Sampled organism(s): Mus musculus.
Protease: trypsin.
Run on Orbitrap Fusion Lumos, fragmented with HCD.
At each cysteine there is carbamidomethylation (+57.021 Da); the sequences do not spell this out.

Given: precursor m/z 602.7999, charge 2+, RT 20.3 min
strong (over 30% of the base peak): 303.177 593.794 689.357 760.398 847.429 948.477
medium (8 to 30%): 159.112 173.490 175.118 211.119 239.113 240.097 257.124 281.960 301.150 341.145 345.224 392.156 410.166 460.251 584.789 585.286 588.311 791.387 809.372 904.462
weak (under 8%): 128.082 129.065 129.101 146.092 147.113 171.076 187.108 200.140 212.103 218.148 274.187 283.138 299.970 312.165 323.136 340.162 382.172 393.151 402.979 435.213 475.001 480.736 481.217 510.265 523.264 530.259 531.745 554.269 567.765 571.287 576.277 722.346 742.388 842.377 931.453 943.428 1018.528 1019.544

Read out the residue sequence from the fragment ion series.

Precursor: m/z 602.7999; charge: 2+; neutral mass: 1203.585 Da.

y ions: C-terminus first, starting mass water plus a proton (19.018):
y1 175.118: +156.100 = R
y2 274.187: +99.069 = V
y3 345.224: +71.037 = A
y4 460.251: +115.027 = D
y5 588.311: +128.060 = Q
y6 689.357: +101.046 = T
y7 760.398: +71.041 = A
y8 847.429: +87.031 = S
y9 948.477: +101.048 = T
MH+ - last y ion: 256.12 = perhaps Q + Q

The steps fix {256.12}TSATQDAVR, where a mass stands for residues that they leave open.

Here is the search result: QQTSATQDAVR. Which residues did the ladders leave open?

256.12 Da is QQ, whose residues add up to 256.117.
The whole peptide comes to 1203.584 Da, against 1203.585 measured.

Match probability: 99%
Fragment matches: 175.118 = y1+, 274.187 = y2+, 345.224 = y3+, 460.251 = y4+, 588.311 = y5+, 689.357 = y6+, 760.398 = y7+, 847.429 = y8+, 948.477 = y9+, 257.124 = b2+, 571.287 = y5-NH3+, 742.388 = y7-H2O+, 931.453 = y9-NH3+, 530.259 = y10-NH3++, 239.113 = b2-H2O+, 240.097 = b2-NH3+, 340.162 = b3-H2O+, 341.145 = b3-NH3+, 593.794 = prec-H2O++, 283.138 = internal ATQ-H2O, 301.150 = internal ATQ